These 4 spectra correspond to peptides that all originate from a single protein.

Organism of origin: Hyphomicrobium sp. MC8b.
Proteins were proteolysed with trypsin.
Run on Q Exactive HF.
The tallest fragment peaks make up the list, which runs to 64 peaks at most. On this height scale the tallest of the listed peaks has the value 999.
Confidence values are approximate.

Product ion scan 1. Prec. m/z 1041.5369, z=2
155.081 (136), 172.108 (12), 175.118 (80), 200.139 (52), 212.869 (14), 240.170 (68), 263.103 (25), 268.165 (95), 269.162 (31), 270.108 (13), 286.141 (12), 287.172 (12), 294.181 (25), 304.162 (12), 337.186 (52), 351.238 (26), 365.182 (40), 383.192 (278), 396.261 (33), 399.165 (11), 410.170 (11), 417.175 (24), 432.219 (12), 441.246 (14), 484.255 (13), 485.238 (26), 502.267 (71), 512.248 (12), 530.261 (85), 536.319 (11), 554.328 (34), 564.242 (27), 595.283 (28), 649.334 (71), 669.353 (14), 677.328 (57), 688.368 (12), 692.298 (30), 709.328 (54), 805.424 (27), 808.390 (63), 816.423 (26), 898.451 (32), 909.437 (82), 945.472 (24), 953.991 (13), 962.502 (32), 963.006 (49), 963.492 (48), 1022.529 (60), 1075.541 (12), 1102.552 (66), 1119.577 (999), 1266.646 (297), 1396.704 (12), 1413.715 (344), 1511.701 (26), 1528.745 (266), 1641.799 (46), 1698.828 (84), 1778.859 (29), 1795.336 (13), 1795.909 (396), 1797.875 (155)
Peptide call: SAKPGIDFFPLTVNYQER, 99%
Annotated peaks: 155.081: internal-PG, 175.118: y1, 200.139: internal-AK, 263.103: internal-DF, 268.165: internal-PGI, 269.162: b3-H2O, 286.141: internal-GID, 287.172: b3, 304.162: y2, 383.192: internal-PGID, 396.261: internal-KPGI, 410.170: internal-DFF, 432.219: y3, 441.246: b5, 530.261: internal-PGIDF, 536.319: b6-H2O, 554.328: b6, 595.283: y4, 669.353: b7, 677.328: internal-PGIDFF, 688.368: internal-PLTVNY, 692.298: y5-NH3, 709.328: y5, 808.390: y6, 816.423: b8, 898.451: y15^2, 909.437: y7, 945.472: b9-H2O, 953.991: y16-NH3^2, 962.502: y16^2, 963.006: y16^2+i, 963.492: b9, 1022.529: y8, 1102.552: y9-NH3, 1119.577: y9, 1266.646: y10, 1396.704: y11-NH3, 1413.715: y11, 1511.701: y12-NH3, 1528.745: y12, 1698.828: y14, 1778.859: y15-NH3, 1795.909: y15

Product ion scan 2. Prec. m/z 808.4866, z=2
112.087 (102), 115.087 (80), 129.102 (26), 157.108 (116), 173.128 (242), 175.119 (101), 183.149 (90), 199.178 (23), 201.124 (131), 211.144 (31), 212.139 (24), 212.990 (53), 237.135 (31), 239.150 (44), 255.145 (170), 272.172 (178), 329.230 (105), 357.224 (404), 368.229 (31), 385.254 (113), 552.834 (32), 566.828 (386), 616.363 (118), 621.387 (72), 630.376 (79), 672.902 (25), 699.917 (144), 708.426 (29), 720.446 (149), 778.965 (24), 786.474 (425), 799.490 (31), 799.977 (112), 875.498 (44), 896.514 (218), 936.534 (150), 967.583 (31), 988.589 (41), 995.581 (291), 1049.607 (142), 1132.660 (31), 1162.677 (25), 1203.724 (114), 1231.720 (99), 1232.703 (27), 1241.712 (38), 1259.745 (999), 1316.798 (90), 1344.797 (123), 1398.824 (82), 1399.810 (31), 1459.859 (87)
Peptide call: TVRPILSEVHVLPR, 99%
Annotated peaks: 112.087: imm R-NH3, 157.108: y1-H2O, 173.128: a2, 175.119: y1, 183.149: internal-PI-CO, 201.124: b2, 211.144: internal-PI, 237.135: internal-VH, 255.145: y2-NH3, 272.172: y2, 329.230: a3, 357.224: b3, 368.229: y3-NH3, 385.254: y3, 566.828: b10^2, 616.363: b11^2, 621.387: y5, 630.376: y11^2, 672.902: b12^2, 699.917: y12-NH3^2, 708.426: y12^2, 720.446: y6, 799.490: precursor-H2O^2, 799.977: precursor-NH3^2, 896.514: b8, 936.534: y8, 995.581: b9, 1049.607: y9, 1132.660: b10, 1162.677: y10, 1203.724: a11, 1231.720: b11, 1241.712: y11-H2O, 1259.745: y11, 1316.798: a12, 1344.797: b12, 1398.824: y12-NH3

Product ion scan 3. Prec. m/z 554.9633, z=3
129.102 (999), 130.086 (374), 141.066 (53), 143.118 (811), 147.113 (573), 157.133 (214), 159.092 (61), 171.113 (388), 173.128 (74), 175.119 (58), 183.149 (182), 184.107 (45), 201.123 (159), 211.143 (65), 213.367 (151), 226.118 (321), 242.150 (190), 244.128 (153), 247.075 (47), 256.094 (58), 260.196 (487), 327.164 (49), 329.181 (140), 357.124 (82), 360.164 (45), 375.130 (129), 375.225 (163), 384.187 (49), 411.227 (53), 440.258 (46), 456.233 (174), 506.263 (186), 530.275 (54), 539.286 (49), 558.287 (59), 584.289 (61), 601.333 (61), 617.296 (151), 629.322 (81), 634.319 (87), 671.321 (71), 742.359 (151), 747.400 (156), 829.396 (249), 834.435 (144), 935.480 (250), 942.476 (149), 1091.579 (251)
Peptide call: VAGTDKGVTSLQMDIK, 99%
Annotated peaks: 129.102: y1-H2O, 130.086: y1-NH3, 143.118: a2, 147.113: y1, 171.113: b2, 173.128: internal-VT-CO, 201.123: internal-VT, 242.150: internal-LQ, 244.128: internal-DK, 247.075: internal-MD, 260.196: y2, 329.181: b4, 375.130: internal-QMD, 375.225: y3, 506.263: y4, 601.333: y11-H2O^2, 617.296: y5-NH3, 629.322: b7, 634.319: y5, 747.400: y6, 834.435: y7, 935.480: y8, 1091.579: y10

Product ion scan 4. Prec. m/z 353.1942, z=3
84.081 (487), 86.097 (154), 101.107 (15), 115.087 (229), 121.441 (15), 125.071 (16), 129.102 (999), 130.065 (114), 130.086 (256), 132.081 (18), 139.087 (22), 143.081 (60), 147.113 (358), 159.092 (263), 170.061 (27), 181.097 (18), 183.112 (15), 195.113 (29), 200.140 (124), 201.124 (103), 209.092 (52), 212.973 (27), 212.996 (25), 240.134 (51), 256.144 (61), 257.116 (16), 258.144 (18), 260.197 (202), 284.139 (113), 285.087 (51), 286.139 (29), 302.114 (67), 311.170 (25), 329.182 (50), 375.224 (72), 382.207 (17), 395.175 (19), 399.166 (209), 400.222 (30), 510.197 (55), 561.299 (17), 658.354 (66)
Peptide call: AAKEPWDIK, 99%
Annotated peaks: 84.081: imm K-NH3, 86.097: imm L/I, 101.107: imm K, 115.087: a2, 125.071: b2-H2O, 129.102: y1-H2O, 130.086: y1-NH3, 143.081: b2, 147.113: y1, 159.092: imm W, 240.134: b5-H2O^2, 260.197: y2, 311.170: internal-AKE-H2O, 329.182: internal-AKE, 375.224: y3, 382.207: b4-H2O, 399.166: internal-PWD, 400.222: b4, 561.299: y4, 658.354: y5

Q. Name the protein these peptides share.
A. Polyribonucleotide nucleotidyltransferase (pnp, A0A1I7NTK7, Hyphomicrobium facile).

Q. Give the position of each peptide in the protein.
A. SAKPGIDFFPLTVNYQER (49-66), AAKEPWDIK (226-234), TVRPILSEVHVLPR (323-336), VAGTDKGVTSLQMDIK (495-510).

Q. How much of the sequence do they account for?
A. 57 of 735 residues; coverage 8%.